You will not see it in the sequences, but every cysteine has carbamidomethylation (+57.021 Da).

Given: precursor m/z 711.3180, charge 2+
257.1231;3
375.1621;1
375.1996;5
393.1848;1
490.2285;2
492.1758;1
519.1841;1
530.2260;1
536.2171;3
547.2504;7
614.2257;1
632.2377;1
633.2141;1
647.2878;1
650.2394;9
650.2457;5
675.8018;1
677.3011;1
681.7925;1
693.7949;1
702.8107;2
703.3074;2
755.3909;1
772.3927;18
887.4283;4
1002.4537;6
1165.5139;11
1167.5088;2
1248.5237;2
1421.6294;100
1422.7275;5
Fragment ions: b3 257.1231, y3 375.1996, y4 490.2285, y5-NH3 530.2260, y5 547.2504, b6-H2O 632.2377, b6-NH3 633.2141, y11^2+ 647.2878, b6 650.2394, y12^2+ 675.8018, prec-NH3^2+ 702.8107, prec-NH3^2+ 13C 703.3074, y7 772.3927, y8 887.4283, y9 1002.4537, y10 1165.5139, prec 1421.6294
Likeliest peptide: AGQYDDPKGDAER (99%)
Modified residues: none | Calculated monoisotopic mass: 1420.6219 Da | Matched intensity: 87% | Precursor neutral mass: 1420.621 Da | Order not shown by the fragments: P7-K8, A11-R13

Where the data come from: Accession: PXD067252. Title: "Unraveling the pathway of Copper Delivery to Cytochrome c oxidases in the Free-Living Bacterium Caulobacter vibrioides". This sample is of Caulobacter vibrioides NA1000 origin. The sample was digested using trypsin. Analysis was carried out on timsTOF Pro.